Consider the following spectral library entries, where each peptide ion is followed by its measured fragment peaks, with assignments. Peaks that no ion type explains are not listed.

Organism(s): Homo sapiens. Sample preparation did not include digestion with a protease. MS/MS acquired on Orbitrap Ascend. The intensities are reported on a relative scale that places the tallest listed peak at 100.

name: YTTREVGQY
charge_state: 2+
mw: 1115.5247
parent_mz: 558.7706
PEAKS
#1 136.076/62 = immonium Y
#2 182.081/30 = y1
#3 237.124/20 = a2
#4 247.108/7 = b2-H2O
#5 265.119/7 = b2
#6 292.130/8 = y2-H2O
#7 293.113/13 = y2-NH3
#8 350.135/11 = y3-NH3
#9 651.312/14 = b5
#10 722.380/17 = a6
#11 750.378/53 = b6
#12 789.394/5 = b7-H2O
#13 807.401/37 = b7
#14 835.395/26 = y7-NH3
#15 852.422/48 = y7
#16 907.464/17 = a8
#17 917.448/13 = b8-H2O
#18 935.460/100 = b8
#19 953.470/24 = y8
END
Reliability: almost certain, 99%

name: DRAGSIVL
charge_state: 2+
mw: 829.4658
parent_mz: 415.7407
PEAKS
#1 132.102/14 = y1
#2 231.171/8 = y2
#3 255.109/2 = b2-NH3
#4 272.136/1 = b2
#5 459.232/3 = a5
#6 469.216/4 = b5-H2O
#7 470.196/1 = b5-NH3
#8 487.227/21 = b5
#9 572.316/61 = a6
#10 582.300/4 = b6-H2O
#11 600.311/100 = b6
#12 671.384/48 = a7
#13 699.379/54 = b7
END
Reliability: highly likely, 95%

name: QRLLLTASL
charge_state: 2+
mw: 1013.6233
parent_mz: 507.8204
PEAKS
#1 132.102/17 = y1
#2 199.181/17 = internal LL-CO
#3 201.124/11 = y2-H2O
#4 219.134/59 = y2
#5 227.176/8 = internal LL
#6 272.161/7 = y3-H2O
#7 511.336/15 = b4
#8 596.426/8 = a5
#9 624.420/41 = b5
#10 707.457/37 = b6-H2O
#11 725.468/45 = b6
#12 768.511/26 = a7
#13 778.495/20 = b7-H2O
#14 779.479/5 = b7-NH3
#15 796.505/100 = b7
#16 855.541/8 = a8
#17 865.527/32 = b8-H2O
#18 883.535/51 = b8
END
Reliability: almost certain, 99%

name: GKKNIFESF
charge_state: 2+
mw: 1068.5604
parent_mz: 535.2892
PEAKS
#1 120.081/91 = immonium F
#2 166.086/52 = y1
#3 253.118/61 = y2
#4 409.234/9 = b7++
#5 526.282/13 = precursor-H2O++
#6 526.779/19 = precursor-NH3++
#7 541.346/12 = b5
#8 688.415/18 = b6
#9 817.458/41 = b7
#10 884.454/18 = y7
#11 1069.569/100 = precursor
END
Reliability: almost certain, 99%